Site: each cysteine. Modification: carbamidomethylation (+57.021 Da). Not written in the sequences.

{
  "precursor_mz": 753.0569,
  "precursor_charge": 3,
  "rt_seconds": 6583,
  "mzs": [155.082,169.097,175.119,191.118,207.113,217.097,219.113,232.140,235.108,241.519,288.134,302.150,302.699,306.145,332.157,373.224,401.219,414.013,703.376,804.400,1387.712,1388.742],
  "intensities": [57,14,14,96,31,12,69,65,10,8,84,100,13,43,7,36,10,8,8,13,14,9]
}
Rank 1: AFSFPGFVPAYIRPQFAEGR (fairly high, 90%)
Mass error: +0.4 ppm; Share of listed intensity explained: 88%; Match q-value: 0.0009; Neutral mass: 2256.149 Da; Residues the ladder does not order: A1-F2, F4-R13, P14-E18
Annotated peaks:
y1 +R 175.119
y2 +G 232.140
y7 804.400
b2 +AF 219.113
b3 +S 306.145
y12-NH3 1387.712
b3-H2O 288.134
a2 191.118
internal-PG 155.082
internal-PA 169.097
internal-FS-CO 207.113
internal-FS-H2O 217.097
internal-FS 235.108
internal-FPG 302.150
internal-PGFV 401.219

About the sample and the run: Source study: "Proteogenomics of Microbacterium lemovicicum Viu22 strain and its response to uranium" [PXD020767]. The specimen is from Microbacterium sp. LEw-1055. Recorded for this sample: strain: Viu22. The proteins had been digested by trypsin. Run on Q Exactive HF.